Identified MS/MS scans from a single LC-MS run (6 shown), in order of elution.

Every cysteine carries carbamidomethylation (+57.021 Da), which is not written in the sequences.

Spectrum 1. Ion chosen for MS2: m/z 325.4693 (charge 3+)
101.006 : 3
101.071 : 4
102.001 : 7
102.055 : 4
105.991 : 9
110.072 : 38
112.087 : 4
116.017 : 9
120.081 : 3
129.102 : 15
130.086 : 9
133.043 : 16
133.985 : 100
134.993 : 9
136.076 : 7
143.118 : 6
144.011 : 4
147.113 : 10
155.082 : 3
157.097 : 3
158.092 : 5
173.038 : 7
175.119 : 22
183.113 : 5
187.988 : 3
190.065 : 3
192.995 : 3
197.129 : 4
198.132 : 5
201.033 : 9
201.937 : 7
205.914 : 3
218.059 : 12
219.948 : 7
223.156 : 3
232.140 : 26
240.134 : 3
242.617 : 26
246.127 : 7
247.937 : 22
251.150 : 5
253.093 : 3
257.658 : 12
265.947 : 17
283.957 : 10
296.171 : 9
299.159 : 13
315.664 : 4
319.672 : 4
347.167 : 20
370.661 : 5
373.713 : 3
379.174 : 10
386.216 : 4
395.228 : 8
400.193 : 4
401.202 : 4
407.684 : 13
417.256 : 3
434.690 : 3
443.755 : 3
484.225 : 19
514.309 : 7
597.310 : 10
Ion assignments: {"imm H": 110.072, "imm R-NH3": 112.087, "a1": 133.043, "y1-NH3": 158.092, "y1": 175.119, "a2": 190.065, "b2": 218.059, "y2": 232.140, "y4++": 242.617, "y5++": 299.159, "y3": 347.167, "y6-NH3++": 370.661, "y6++": 379.174, "y7++": 407.684, "y4": 484.225, "y5": 597.310}
Plausible peptides: {"CGCLHDGR": "near certain"}
Modifications: only the fixed ones; Matched intensity: 38%

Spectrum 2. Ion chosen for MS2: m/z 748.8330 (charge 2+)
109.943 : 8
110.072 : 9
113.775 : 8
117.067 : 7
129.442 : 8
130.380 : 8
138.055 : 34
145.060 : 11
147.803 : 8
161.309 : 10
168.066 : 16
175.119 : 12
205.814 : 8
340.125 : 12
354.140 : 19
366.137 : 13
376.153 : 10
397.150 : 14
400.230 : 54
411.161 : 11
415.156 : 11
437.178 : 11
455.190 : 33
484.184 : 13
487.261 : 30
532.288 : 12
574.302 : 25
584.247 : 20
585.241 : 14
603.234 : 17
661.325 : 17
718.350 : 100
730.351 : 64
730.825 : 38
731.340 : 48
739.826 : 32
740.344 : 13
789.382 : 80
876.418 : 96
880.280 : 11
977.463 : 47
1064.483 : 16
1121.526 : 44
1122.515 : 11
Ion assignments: {"a2": 117.067, "b2": 145.060, "y1": 175.119, "y4": 400.230, "b6-H2O": 415.156, "y5": 487.261, "b8-H2O": 603.234, "y7": 661.325, "y8": 718.350, "prec-H2O++": 739.826, "y9": 789.382, "y10": 876.418, "y11": 977.463, "y12": 1064.483, "y13": 1121.526}
Plausible peptides: {"SGSGSGSTSAGSSSPGAR": "near certain"}
Modifications: none; Matched intensity: 53%

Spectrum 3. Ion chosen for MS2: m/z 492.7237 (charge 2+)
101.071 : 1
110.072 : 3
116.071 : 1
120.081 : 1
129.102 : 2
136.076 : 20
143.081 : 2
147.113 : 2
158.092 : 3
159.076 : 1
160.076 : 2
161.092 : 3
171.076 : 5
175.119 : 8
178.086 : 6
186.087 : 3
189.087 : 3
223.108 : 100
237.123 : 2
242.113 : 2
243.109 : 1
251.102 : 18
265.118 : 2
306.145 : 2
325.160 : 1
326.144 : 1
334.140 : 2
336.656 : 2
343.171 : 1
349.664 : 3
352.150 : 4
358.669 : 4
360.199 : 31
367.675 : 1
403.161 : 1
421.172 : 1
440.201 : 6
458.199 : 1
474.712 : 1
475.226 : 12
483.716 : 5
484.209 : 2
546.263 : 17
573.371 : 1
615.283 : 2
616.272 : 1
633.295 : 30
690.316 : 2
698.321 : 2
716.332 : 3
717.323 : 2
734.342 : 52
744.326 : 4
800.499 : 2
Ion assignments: {"imm Q": 101.071, "imm Y": 136.076, "y1-NH3": 158.092, "internal SA": 159.076, "internal TS-CO": 161.092, "internal TS-H2O": 171.076, "y1": 175.119, "internal GQ": 186.087, "internal TS": 189.087, "a2": 223.108, "b2": 251.102, "y5-NH3++": 265.118, "b3-H2O": 334.140, "y3-NH3": 343.171, "b3": 352.150, "y7-H2O++": 358.669, "y3": 360.199, "y7++": 367.675, "b4-H2O": 421.172, "y8-H2O++": 440.201, "y4-NH3": 458.199, "y4": 475.226, "prec-H2O++": 483.716, "prec-NH3++": 484.209, "y5": 546.263, "y6-H2O": 615.283, "y6-NH3": 616.272, "y6": 633.295, "y7-H2O": 716.332, "y7": 734.342}
Plausible peptides: {"SYTSADGQR": "near certain"}
Modifications: none; Matched intensity: 88%

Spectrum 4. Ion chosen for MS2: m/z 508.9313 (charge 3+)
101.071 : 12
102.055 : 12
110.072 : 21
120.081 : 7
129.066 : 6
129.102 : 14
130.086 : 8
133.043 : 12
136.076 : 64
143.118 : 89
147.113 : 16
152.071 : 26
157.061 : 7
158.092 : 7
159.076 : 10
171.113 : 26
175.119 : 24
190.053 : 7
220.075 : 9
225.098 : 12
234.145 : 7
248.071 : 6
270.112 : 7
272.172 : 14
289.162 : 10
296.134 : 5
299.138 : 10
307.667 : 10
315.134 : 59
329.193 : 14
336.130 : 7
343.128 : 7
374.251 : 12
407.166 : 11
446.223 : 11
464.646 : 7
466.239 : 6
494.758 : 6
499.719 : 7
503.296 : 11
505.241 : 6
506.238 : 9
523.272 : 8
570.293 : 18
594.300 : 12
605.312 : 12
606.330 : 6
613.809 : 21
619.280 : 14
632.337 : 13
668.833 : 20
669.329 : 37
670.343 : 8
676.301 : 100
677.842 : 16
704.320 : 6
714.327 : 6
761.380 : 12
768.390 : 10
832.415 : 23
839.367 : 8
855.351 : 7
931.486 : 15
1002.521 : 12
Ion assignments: {"imm Q": 101.071, "imm E": 102.055, "imm H": 110.072, "y1-H2O": 129.102, "y1-NH3": 130.086, "a2": 143.118, "y1": 147.113, "b2": 171.113, "internal SH": 225.098, "internal SHA": 296.134, "y5-H2O++": 307.667, "y3": 374.251, "y4": 503.296, "b5-NH3": 506.238, "y10++": 570.293, "b6": 594.300, "y11++": 613.809, "y5": 632.337, "y12-H2O++": 668.833, "y12-NH3++": 669.329, "y12++": 677.842, "y6": 761.380, "y7": 832.415, "y8": 931.486, "y9": 1002.521}
Plausible peptides: {"AVQSHAVAEEEARK": "near certain"}
Modifications: none; Matched intensity: 45%

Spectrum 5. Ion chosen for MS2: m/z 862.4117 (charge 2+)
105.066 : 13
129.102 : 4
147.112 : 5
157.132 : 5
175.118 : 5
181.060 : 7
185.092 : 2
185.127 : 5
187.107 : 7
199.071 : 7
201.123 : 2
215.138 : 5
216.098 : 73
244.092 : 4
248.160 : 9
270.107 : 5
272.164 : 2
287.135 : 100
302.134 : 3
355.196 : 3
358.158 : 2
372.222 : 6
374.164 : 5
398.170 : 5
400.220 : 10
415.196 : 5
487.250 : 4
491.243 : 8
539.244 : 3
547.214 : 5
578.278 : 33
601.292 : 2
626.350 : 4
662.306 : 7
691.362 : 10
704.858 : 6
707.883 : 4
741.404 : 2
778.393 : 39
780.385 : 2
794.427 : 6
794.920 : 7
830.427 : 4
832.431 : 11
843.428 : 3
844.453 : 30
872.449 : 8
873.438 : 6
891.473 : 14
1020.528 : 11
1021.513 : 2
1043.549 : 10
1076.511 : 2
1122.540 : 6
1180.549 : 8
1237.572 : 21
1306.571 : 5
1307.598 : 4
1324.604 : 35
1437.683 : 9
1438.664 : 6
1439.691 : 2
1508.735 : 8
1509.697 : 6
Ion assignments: {"y1-H2O": 129.102, "y1": 147.112, "internal AL-CO": 157.132, "internal AL": 185.127, "b2-NH3": 199.071, "internal LS": 201.123, "b2": 216.098, "internal NE": 244.092, "y2": 248.160, "b3-NH3": 270.107, "b3": 287.135, "a4": 372.222, "b4": 400.220, "b5": 487.250, "y4": 491.243, "y5": 578.278, "y6": 691.362, "y7": 778.393, "y8": 891.473, "y9": 1020.528, "y10": 1180.549, "y11": 1237.572, "y12": 1324.604, "y13": 1437.683, "y14": 1508.735}
Plausible peptides: {"SQALSGCEISISNETK": "near certain"}
Modifications: only the fixed ones; Matched intensity: 67%

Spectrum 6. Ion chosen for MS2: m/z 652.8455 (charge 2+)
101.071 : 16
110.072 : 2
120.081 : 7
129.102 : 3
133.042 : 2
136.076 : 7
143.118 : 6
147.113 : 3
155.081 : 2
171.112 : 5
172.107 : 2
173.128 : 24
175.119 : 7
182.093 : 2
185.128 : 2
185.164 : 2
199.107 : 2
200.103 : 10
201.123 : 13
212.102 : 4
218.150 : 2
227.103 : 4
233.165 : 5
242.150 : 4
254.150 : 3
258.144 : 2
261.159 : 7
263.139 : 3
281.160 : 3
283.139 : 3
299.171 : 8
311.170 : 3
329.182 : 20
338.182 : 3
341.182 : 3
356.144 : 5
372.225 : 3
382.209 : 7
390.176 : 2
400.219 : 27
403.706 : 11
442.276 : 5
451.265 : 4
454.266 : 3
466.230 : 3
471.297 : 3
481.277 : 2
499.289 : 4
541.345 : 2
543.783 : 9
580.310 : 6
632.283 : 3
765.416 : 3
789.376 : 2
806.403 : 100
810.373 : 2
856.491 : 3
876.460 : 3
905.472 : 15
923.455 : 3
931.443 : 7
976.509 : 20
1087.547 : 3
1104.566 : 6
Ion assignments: {"imm Q": 101.071, "imm Y": 136.076, "internal AV-CO": 143.118, "internal AV": 171.112, "internal QA-CO": 172.107, "a2": 173.128, "y1": 175.119, "internal PE-CO": 199.107, "internal QA": 200.103, "b2": 201.123, "internal PE": 227.103, "internal LQ": 242.150, "internal QAV": 299.171, "b3-H2O": 311.170, "b3": 329.182, "y2": 338.182, "internal PEE": 356.144, "a4": 372.225, "b4-H2O": 382.209, "b4": 400.219, "y6++": 403.706, "y3": 451.265, "b5-H2O": 481.277, "b5": 499.289, "y9-H2O++": 543.783, "y4": 580.310, "y6-NH3": 789.376, "y6": 806.403, "y7": 905.472, "y8": 976.509, "y9-NH3": 1087.547, "y9": 1104.566}
Plausible peptides: {"SLQAVPEEIYR": "near certain"}
Modifications: none; Matched intensity: 78%

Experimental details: The material is from Homo sapiens. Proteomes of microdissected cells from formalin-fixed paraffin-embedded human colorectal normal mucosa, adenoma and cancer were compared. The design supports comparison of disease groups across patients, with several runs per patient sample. The sample: material: colorectal tissue, microdissected cells (FFPE); clinical group: adenoma. Fragmentation technique: HCD.